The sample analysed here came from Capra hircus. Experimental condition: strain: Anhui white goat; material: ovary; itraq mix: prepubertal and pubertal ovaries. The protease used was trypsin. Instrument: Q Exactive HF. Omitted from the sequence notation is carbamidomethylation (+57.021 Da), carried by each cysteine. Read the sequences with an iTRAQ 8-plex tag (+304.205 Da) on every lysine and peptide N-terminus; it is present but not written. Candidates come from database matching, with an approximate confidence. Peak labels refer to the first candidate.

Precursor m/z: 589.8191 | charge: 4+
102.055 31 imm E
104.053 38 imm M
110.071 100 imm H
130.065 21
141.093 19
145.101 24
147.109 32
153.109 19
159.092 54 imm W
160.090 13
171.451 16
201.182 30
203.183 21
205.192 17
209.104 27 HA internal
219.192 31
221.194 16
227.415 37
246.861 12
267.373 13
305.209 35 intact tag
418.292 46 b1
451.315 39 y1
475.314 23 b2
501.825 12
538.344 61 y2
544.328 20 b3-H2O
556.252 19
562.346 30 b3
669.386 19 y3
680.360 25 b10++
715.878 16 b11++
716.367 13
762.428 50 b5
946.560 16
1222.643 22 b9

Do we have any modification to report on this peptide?
Nope.

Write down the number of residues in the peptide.
16 residues long.

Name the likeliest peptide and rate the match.
IGSAELAFEHAAWMSK
Match probability: 99%